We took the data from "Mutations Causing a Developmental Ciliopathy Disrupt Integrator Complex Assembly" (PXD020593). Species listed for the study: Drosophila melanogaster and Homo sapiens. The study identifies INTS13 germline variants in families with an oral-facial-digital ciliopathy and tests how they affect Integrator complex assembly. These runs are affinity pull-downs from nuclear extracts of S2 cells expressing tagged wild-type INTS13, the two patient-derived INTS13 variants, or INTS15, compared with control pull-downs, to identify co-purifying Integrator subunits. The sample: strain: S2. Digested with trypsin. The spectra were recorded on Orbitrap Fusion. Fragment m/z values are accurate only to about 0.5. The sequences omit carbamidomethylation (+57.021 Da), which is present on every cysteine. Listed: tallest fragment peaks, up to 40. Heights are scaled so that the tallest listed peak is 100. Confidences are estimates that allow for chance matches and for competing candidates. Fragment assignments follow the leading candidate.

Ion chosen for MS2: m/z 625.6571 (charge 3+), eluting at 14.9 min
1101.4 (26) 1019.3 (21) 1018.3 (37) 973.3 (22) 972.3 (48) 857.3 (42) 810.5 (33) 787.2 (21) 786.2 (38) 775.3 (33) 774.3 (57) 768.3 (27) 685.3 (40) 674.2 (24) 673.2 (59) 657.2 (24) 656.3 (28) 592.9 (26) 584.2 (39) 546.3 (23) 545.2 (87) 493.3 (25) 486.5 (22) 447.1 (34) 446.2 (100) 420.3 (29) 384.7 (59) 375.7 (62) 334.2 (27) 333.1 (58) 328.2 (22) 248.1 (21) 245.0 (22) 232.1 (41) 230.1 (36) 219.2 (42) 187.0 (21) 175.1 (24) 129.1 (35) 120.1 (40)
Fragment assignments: [(175.1, "y1"), (232.1, "y2"), (333.1, "y3"), (446.2, "y4"), (545.2, "y5"), (673.2, "y6"), (774.3, "y7"), (1018.3, "y9"), (584.2, "b6"), (685.3, "b7"), (786.2, "b8"), (857.3, "b9"), (972.3, "b10"), (486.5, "b10++"), (1101.4, "b11"), (656.3, "y6-NH3"), (768.3, "b8-H2O"), (420.3, "b9-H2O++"), (592.9, "b12-H2O++"), (129.1, "a1"), (447.1, "y4 13C"), (546.3, "y5 13C"), (674.2, "y6 13C"), (775.3, "y7 13C"), (787.2, "b8 13C"), (973.3, "b10 13C"), (1019.3, "y9 13C")]
Candidate peptides: {"RPTASATTADETQVLTGR": "99%"}
Molecular formula: C76H131N25O30
Mass error: +0.1 ppm
Bond coverage: 12 of 17
Order taken from the database: R1-A6